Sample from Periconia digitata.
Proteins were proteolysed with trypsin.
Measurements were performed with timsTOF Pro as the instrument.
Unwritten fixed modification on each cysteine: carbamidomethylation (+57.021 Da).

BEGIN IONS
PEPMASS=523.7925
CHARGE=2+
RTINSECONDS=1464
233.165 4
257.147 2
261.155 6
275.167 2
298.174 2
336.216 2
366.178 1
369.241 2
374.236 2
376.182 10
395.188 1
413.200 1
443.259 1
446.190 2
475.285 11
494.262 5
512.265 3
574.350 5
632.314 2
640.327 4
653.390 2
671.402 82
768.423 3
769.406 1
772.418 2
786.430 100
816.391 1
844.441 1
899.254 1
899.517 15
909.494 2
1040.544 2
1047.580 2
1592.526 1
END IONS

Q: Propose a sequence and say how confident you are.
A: FLDPVTVQK
ID confidence: 99%

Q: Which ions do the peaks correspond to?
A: y2+ 275.17, y3+ 374.24, y4+ 475.29, y5+ 574.35, y6+ 671.40, y7+ 786.43, y8+ 899.52, b2+ 261.16, b3+ 376.18, b7+ 772.42, y6-H2O+ 653.39, y7-H2O+ 768.42, y7-NH3+ 769.41, a2+ 233.17, int. PVT 298.17, int. DPVT 413.20

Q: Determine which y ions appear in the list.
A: y2, y3, y4, y5, y6, y7 and y8.

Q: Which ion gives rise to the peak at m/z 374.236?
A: What appears at m/z 374.236 is y3+, namely the last 3 residues (VQK), charge 1+.